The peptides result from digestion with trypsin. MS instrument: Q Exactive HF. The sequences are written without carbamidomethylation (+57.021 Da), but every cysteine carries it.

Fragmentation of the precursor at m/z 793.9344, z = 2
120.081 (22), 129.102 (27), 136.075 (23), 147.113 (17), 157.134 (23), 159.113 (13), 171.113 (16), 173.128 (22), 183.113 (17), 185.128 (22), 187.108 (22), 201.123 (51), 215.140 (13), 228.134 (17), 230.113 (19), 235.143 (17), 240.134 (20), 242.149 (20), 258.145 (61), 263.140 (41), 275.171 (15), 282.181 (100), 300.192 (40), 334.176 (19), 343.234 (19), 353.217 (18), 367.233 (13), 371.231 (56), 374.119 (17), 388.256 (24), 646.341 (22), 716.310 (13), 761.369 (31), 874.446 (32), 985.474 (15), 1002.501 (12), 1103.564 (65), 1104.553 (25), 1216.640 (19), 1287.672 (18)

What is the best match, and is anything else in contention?
LSVAITQLDEELQK, confident

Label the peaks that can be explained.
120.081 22 unknown
129.102 27 y1-18
136.075 23 unknown
147.113 17 y1
157.134 23 int(AI-28)
159.113 13 int(SV-28)
171.113 16 int(VA)
173.128 22 a2
183.113 17 b2-18
185.128 22 int(AI)
187.108 22 int(SV)
201.123 51 b2
215.140 13 int(IT)
228.134 17 unknown
230.113 19 int(TQ)
235.143 17 unknown
240.134 20 unknown
242.149 20 int(QL)
258.145 61 y2-17
263.140 41 unknown
275.171 15 y2
282.181 100 b3-18
300.192 40 b3
334.176 19 unknown
343.234 19 a4
353.217 18 b4-18
367.233 13 unknown
371.231 56 b4
374.119 17 int(DEE)
388.256 24 y3
646.341 22 y5
716.310 13 unknown
761.369 31 y6
874.446 32 y7
985.474 15 y8-17
1002.501 12 y8
1103.564 65 y9
1104.553 25 unknown
1216.640 19 y10
1287.672 18 y11

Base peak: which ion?
That's b3-18 at m/z 282.181, in other words the first 3 residues (LSV), charge 1+ after loss of water.

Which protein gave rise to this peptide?
NAD-specific glutamate dehydrogenase (GDH1, A0A229WGT6), residues 1001 to 1014.

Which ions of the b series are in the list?
b2, b3 and b4.